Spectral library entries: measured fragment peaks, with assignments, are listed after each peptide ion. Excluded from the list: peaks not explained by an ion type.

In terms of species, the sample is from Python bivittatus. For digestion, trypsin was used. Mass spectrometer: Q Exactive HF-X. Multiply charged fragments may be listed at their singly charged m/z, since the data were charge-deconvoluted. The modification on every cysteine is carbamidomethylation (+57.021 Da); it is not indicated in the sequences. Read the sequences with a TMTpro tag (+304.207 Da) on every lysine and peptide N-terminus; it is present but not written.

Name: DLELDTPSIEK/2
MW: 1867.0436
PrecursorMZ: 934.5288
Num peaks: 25
305.214 304 cleaved tag
420.241 533 b1
451.320 690 y1
505.330 59 a2
533.326 173 b2
562.352 71 y2-18
580.361 329 y2
634.372 70 a3
662.368 514 b3
693.446 123 y3
716.395 33 y10-17(2+)
747.456 43 a4
775.452 210 b4
780.477 78 y4
877.531 427 y5
890.479 999 b5
960.566 40 y6-18
973.515 53 b6-18
974.519 60 b6-18 isotope
978.580 238 y6
991.525 186 b6
1093.605 215 y7
1157.601 39 b8-18
1175.611 115 b8
1206.693 128 y8
Match confidence: 0.99

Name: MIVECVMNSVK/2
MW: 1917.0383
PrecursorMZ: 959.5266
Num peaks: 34
305.214 238 cleaved tag
389.149 25 int. VEC
408.260 126 a1
436.255 526 b1
451.320 671 y1
521.345 83 a2
549.339 448 b2
550.389 155 y2
620.412 42 a3
637.421 171 y3
648.407 305 b3
734.437 27 y4-17
749.454 24 a4
751.464 177 y4
777.450 293 b4
882.503 203 y5
909.483 75 a5
937.481 214 b5
950.522 30 prec-18(2+)
981.571 84 y6
1008.558 42 a6
1036.551 240 b6
1141.597 310 y7
1167.591 182 b7
1252.632 65 y8-18
1270.646 149 y8
1281.633 148 b8
1350.657 66 b9-18
1368.666 80 b9
1369.720 128 y9
1449.718 99 b10-18
1467.733 38 b10
1482.797 78 y10
1918.045 999 prec
Match confidence: 0.99